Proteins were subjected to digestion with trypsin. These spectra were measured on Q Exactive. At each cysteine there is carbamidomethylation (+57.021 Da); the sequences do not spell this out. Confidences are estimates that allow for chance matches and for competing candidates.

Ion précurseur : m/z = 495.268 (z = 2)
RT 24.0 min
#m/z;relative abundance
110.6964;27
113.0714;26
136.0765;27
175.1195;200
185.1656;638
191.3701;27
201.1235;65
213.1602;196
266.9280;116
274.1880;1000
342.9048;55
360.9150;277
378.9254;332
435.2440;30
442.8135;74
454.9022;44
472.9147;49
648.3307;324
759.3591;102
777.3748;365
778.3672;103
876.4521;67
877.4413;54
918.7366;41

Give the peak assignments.
175.1195 = y1 +R; 274.1880 = y2 +V; 648.3307 = y6; 777.3748 = y7 +E; 876.4521 = y8 +V; 213.1602 = b2 +IV; 759.3591 = y7-H2O; 185.1656 = a2

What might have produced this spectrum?
IVEGTTDVR
Chance of being right: 99%

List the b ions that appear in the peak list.
b2.

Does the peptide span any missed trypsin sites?
No.

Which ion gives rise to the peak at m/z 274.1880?
Peak m/z 274.1880 -> y2: the last 2 residues (VR), charge 1+.